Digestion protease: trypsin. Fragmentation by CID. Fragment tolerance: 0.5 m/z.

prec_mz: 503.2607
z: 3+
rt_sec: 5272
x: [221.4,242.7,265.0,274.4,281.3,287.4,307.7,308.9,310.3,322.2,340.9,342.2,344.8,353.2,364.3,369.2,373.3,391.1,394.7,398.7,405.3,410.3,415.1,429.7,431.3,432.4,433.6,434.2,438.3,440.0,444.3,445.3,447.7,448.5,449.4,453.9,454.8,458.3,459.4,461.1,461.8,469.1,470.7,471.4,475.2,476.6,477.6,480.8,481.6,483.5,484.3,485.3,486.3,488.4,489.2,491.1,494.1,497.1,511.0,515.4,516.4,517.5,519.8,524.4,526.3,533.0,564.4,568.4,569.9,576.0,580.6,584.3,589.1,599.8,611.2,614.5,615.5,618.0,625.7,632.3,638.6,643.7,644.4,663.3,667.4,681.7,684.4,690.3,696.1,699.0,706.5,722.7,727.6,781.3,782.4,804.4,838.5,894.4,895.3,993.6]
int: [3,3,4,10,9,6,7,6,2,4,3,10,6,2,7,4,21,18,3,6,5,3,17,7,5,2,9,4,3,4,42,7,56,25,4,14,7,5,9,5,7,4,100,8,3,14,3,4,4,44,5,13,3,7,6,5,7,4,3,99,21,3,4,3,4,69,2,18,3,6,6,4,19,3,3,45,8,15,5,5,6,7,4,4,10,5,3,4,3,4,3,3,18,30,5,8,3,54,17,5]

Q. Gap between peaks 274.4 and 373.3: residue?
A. Difference 98.9, in line with valine (V) (residue mass 99.1).

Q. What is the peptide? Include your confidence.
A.
#1 ALM[Oxidation]GS[Phospho]PQLVAAVVR (99%)

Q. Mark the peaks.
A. y2 at 274.4, y3 at 373.3, y4 at 444.3, y5 at 515.4, y6 at 614.5, y7 at 727.6, y7^2 at 364.3, y11^2 at 589.1, b7 at 781.3, b7^2 at 391.1, b8 at 894.4, b8^2 at 447.7, b9 at 993.6, b10^2 at 533.0, b11^2 at 568.4, b12^2 at 618.0, b13^2 at 667.4, b5-H3PO4 at 458.3, b7-H3PO4^2 at 342.2, precursor-H3PO4^3 at 470.7, y4 iso1 at 445.3, y5 iso1 at 516.4, y6 iso1 at 615.5, b7 iso1 at 782.4, b8 iso1 at 895.3

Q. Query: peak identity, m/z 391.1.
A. It is b7^2 at m/z 391.1: the first 7 residues (ALMGSPQ), charge 2+.

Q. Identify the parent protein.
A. Junction plakoglobin (Jup, Q02257), residues 178 to 191.

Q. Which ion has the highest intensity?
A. The ion precursor-H3PO4^3 accounts for m/z 470.7: the whole peptide after loss of phosphoric acid.

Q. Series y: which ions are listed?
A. y2, y3, y4, y5, y6, y7 and y11.